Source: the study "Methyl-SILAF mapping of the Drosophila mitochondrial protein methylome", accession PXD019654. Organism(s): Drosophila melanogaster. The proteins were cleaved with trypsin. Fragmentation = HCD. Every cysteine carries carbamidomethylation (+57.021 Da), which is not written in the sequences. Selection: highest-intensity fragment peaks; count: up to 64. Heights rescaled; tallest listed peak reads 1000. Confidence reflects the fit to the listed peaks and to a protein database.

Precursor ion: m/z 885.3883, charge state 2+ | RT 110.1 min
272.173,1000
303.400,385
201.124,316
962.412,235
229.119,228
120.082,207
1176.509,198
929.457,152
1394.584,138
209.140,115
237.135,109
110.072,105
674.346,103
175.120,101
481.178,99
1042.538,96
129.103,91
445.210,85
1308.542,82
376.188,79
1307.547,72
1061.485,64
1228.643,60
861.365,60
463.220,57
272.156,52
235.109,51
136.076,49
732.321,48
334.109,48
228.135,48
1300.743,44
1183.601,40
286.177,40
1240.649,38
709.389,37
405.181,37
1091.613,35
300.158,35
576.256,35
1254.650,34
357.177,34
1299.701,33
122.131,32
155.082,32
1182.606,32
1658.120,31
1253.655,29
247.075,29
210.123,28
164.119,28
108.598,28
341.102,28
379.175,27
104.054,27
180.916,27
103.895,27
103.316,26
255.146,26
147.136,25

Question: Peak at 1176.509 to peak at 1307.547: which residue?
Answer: The spacing of 131.038 matches methionine (M), whose residue mass is 131.040.

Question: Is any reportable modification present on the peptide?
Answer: No.

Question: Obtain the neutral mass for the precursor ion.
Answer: Using (m/z − 1.00728) × 2, the mass is 1768.762 Da.

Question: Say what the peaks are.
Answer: 175.120 [y1]; 272.173 [y2]; 732.321 [y6]; 861.365 [y7]; 962.412 [y8]; 1061.485 [y9]; 1176.509 [y10]; 1307.547 [y11]; 1394.584 [y12]; 229.119 [b2]; 376.188 [b3]; 463.220 [b4]; 255.146 [y2-NH3]; 445.210 [b4-H2O]; 576.256 [b5-H2O]; 201.124 [a2]; 235.109 [int. FS]; 247.075 [int. MD]; 334.109 [int. SMD]; 481.178 [int. FSMD]; 104.054 [imm(M)]; 120.082 [imm(F)]; 1308.542 [y11 13C]

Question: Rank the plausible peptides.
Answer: DIFSMDVTEEESDPR (99%)

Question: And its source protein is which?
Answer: Succinate--CoA ligase [GDP-forming] subunit beta, mitochondrial (ScsbetaG, Q9V470), residues 257 to 271 (other genes whose proteins hold it: 1).

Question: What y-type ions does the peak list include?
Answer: y1, y2, y6, y7, y8, y9, y10, y11 and y12.

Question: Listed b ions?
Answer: b2, b3 and b4.

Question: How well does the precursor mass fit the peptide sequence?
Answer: From the calculated m/z, 885.3804, an error of +9.0 ppm follows.